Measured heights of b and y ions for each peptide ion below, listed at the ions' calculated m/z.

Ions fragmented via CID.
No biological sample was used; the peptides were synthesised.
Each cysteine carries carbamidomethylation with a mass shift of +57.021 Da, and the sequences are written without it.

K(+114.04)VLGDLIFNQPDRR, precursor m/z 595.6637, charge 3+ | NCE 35
314.177 = 4% [b5 2+]
331.220 = 3% [y2]
342.214 = 5% [b2]
455.298 = 5% [b3]
557.816 = 12% [b9 2+]
579.823 = 7% [y9 2+]
627.346 = 1% [b5]
637.336 = 2% [y10 2+]
665.847 = 20% [y11 2+]
722.389 = 100% [y12 2+]
771.923 = 5% [y13 2+]
1454.764 = 2% [b12]

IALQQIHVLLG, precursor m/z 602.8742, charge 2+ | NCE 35
185.128 = 2% [b2]
189.123 = 6% [y2]
298.213 = 3% [b3]
302.207 = 2% [y3]
326.213 = 1% [y6 2+]
401.276 = 2% [y4]
402.740 = 2% [b7 2+]
426.271 = 3% [b4]
452.274 = 25% [b8 2+]
454.272 = 2% [y8 2+]
508.816 = 100% [b9 2+]
510.814 = 13% [y9 2+]
538.335 = 14% [y5]
546.332 = 5% [y10 2+]
554.330 = 6% [b5]
565.358 = 81% [b10 2+]
651.419 = 6% [y6]
667.414 = 6% [b6]
779.477 = 8% [y7]
804.473 = 6% [b7]
903.541 = 15% [b8]
907.536 = 7% [y8]
1016.625 = 67% [b9]
1020.620 = 7% [y9]
1091.657 = 2% [y10]

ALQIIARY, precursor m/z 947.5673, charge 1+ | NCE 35
313.187 = 34% [b3]
338.182 = 11% [y2]
409.219 = 18% [y3]
426.271 = 48% [b4]
522.303 = 9% [y4]
539.355 = 25% [b5]
610.392 = 16% [b6]
635.388 = 11% [y5]
763.446 = 6% [y6]
766.493 = 100% [b7]
876.530 = 2% [y7]

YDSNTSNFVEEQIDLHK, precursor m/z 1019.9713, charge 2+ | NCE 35
366.130 = 4% [b3]
397.256 = 11% [y3]
480.173 = 2% [b4]
512.283 = 20% [y4]
581.220 = 5% [b5]
625.367 = 12% [y5]
668.252 = 3% [b6]
686.349 = 2% [y11 2+]
729.865 = 7% [y12 2+]
753.425 = 20% [y6]
780.389 = 8% [y13 2+]
782.295 = 5% [b7]
837.410 = 13% [y14 2+]
880.926 = 100% [y15 2+]
882.468 = 41% [y7]
929.364 = 15% [b8]
938.440 = 15% [y16 2+]
946.919 = 7% [b16 2+]
1011.511 = 59% [y8]
1028.432 = 3% [b9]
1110.579 = 62% [y9]
1157.475 = 7% [b10]
1257.647 = 38% [y10]
1286.517 = 5% [b11]
1371.690 = 28% [y11]
1414.576 = 6% [b12]
1458.722 = 35% [y12]
1527.660 = 8% [b13]
1559.770 = 12% [y13]
1642.687 = 11% [b14]
1755.771 = 5% [b15]
1875.872 = 1% [y16]
1892.830 = 3% [b16]

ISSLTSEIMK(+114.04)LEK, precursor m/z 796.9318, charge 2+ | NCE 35
276.155 = 9% [y2]
288.155 = 5% [b3]
389.239 = 36% [y3]
401.239 = 3% [b4]
438.255 = 13% [y6 2+]
502.287 = 12% [b5]
546.292 = 3% [y8 2+]
589.319 = 5% [b6]
596.816 = 10% [y9 2+]
602.816 = 5% [b10 2+]
631.377 = 61% [y4]
653.358 = 17% [y10 2+]
659.358 = 8% [b11 2+]
696.874 = 69% [y11 2+]
718.362 = 14% [b7]
723.879 = 7% [b12 2+]
740.390 = 68% [y12 2+]
762.418 = 79% [y5]
831.446 = 18% [b8]
875.502 = 53% [y6]
962.486 = 11% [b9]
1004.544 = 33% [y7]
1091.577 = 100% [y8]
1192.624 = 69% [y9]
1204.624 = 30% [b10]
1305.708 = 8% [y10]
1317.708 = 27% [b11]
1392.740 = 7% [y11]
1446.751 = 27% [b12]

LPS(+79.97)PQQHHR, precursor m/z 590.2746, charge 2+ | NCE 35
175.119 = 6% [y1]
211.144 = 4% [b2]
312.178 = 7% [y2]
353.181 = 3% [y5 2+]
378.142 = 13% [b3]
401.707 = 53% [y6 2+]
434.689 = 2% [b7 2+]
449.237 = 10% [y3]
475.195 = 100% [b4]
485.206 = 33% [y7 2+]
503.219 = 4% [b8 2+]
533.733 = 17% [y8 2+]
577.295 = 8% [y4]
603.254 = 2% [b5]
705.354 = 2% [y5]
731.312 = 4% [b6]
802.407 = 25% [y6]
868.371 = 4% [b7]
1005.430 = 6% [b8]

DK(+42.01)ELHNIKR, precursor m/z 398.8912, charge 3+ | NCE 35
175.119 = 6% [y1]
208.095 = 2% [b3 2+]
265.674 = 7% [y4 2+]
286.140 = 16% [b2]
303.214 = 5% [y2]
333.166 = 2% [b5 2+]
334.204 = 20% [y5 2+]
390.746 = 47% [y6 2+]
415.182 = 8% [b3]
416.298 = 5% [y3]
446.730 = 60% [b7 2+]
455.267 = 100% [y7 2+]
510.777 = 4% [b8 2+]
528.266 = 2% [b4]
530.341 = 9% [y4]
540.320 = 62% [y8 2+]
665.325 = 2% [b5]
667.400 = 2% [y5]
892.452 = 1% [b7]

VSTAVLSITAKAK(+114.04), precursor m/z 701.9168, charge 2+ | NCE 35
261.156 = 10% [y1]
288.155 = 4% [b3]
332.193 = 4% [y2]
359.193 = 15% [b4]
416.748 = 3% [y7 2+]
458.261 = 19% [b5]
460.288 = 40% [y3]
473.290 = 3% [y8 2+]
522.824 = 14% [y9 2+]
531.325 = 40% [y4]
536.324 = 14% [b11 2+]
558.343 = 5% [y10 2+]
571.345 = 32% [b6]
571.843 = 6% [b12 2+]
608.867 = 19% [y11 2+]
632.373 = 85% [y5]
652.383 = 15% [y12 2+]
658.377 = 12% [b7]
745.457 = 48% [y6]
771.461 = 10% [b8]
832.489 = 100% [y7]
872.509 = 6% [b9]
943.546 = 5% [b10]
945.573 = 90% [y8]
1044.641 = 20% [y9]
1115.678 = 5% [y10]
1142.678 = 6% [b12]
1216.726 = 2% [y11]

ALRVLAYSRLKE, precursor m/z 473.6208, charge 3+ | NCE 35
148.060 = 6% [y1]
185.128 = 2% [b2]
276.155 = 3% [y2]
277.195 = 2% [b5 2+]
312.713 = 3% [b6 2+]
316.690 = 2% [y5 2+]
341.230 = 4% [b3]
389.239 = 2% [y3]
398.222 = 7% [y6 2+]
433.740 = 3% [y7 2+]
437.761 = 2% [b8 2+]
440.298 = 6% [b4]
515.811 = 8% [b9 2+]
539.816 = 2% [y9 2+]
545.341 = 3% [y4]
553.382 = 8% [b5]
572.353 = 6% [b10 2+]
617.867 = 5% [y10 2+]
624.419 = 22% [b6]
632.373 = 15% [y5]
636.401 = 100% [b11 2+]
674.409 = 2% [y11 2+]
787.482 = 1% [b7]
795.436 = 6% [y6]
866.473 = 3% [y7]